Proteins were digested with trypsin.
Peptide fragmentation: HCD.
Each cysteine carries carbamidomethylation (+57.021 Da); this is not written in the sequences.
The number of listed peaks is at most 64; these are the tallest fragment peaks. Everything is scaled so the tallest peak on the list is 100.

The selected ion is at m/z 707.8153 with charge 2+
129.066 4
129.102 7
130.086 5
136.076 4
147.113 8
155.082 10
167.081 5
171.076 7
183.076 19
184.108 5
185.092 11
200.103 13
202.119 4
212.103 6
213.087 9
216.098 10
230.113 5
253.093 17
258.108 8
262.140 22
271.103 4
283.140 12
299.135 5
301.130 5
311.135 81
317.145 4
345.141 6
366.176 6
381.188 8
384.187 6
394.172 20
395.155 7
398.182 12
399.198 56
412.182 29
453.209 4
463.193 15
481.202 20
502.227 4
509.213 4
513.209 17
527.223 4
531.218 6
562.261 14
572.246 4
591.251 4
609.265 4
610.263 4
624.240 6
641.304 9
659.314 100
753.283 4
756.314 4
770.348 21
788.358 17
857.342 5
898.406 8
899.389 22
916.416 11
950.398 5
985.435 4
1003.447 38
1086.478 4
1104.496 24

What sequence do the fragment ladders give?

The uncharged mass of the precursor at m/z 707.8153 (2+) is 1413.616 Da.

y ions read from the C-terminal end; the starting point is water plus a proton (19.018):
y1 147.113: +128.095 = K
y2 262.140: +115.027 = D
y3 399.198: +137.058 = H
y4 562.261: +163.063 = Y
y5 659.314: +97.053 = P
y6 788.358: +129.044 = E
y7 916.416: +128.058 = Q
y8 1003.447: +87.031 = S
y9 1104.496: +101.049 = T
Spacing between the final y ion and MH+: 310.13 = a mass that would fit F + Y

b series, read from the N-terminus, starting from a proton (1.007):
b? 183.076: +182.069 = residues not identified by this step
b? 311.135: +128.059 = Q
b? 412.182: +101.047 = T
b? 756.314: +344.132 = residues not identified by this step

Putting the steps together: <gap 182.069>QTSQEPYHDK. This is not a full sequence.

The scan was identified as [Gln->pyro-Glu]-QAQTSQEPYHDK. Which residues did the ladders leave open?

182.069 Da is [Gln->pyro-Glu]-QA, whose residues add up to 182.069.
Its calculated mass is 1413.616 Da, and the precursor gives 1413.616.

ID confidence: 99%
Fragment assignments:
  147.113 y1
  262.140 y2
  399.198 y3
  562.261 y4
  659.314 y5
  788.358 y6
  916.416 y7
  1003.447 y8
  502.227 y8²⁺
  1104.496 y9
  183.076 b2
  311.135 b3
  412.182 b4
  756.314 b7
  129.102 y1-H2O
  130.086 y1-NH3
  381.188 y3-H2O
  641.304 y5-H2O
  770.348 y6-H2O
  898.406 y7-H2O
  899.389 y7-NH3
  985.435 y8-H2O
  1086.478 y9-H2O
  394.172 b4-H2O
  395.155 b4-NH3
  481.202 b5-H2O
  609.265 b6-H2O
  155.082 a2
  283.140 a3
  384.187 a4
  200.103 internal AQ
  202.119 internal QT-CO
  212.103 internal QT-H2O
  216.098 internal SQ
  230.113 internal QT
  253.093 internal HD
  258.108 internal QE
  299.135 internal QTS-H2O
  301.130 internal YH
  317.145 internal QTS
  345.141 internal SQE
  398.182 internal PYH
  513.209 internal PYHD
  527.223 internal EPYH
  136.076 Imm-Y